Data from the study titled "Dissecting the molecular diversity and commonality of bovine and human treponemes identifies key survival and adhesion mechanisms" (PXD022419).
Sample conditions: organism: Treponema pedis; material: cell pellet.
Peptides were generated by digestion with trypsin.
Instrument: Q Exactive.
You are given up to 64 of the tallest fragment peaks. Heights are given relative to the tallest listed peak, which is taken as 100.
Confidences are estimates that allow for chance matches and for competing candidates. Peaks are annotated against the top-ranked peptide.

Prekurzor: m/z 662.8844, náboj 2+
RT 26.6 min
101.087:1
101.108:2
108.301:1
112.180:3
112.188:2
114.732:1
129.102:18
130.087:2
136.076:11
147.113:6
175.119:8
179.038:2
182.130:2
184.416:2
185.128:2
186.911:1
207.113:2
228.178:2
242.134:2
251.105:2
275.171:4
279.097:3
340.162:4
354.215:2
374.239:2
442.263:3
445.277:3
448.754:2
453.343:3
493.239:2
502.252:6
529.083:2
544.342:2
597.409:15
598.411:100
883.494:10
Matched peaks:
147.11: y1 +K
275.17: y3 +GA
374.24: y4 +V
445.28: y5 +A
544.34: y6 +V
883.49: y9 +PNQ
442.26: b4
129.10: y1-H2O
130.09: y1-NH3
182.13: b2-H2O
101.11: a1
Interpretation: KALEPNQVAVGAK
How sure: 0.99
PTMs: none | Molecular formula: C58H101N17O18 | Precursor error: +2.4 ppm | Backbone bonds with an ion: 6 of 12 | Stretches of unproven order: K1-E4, P5-Q7, G11-A12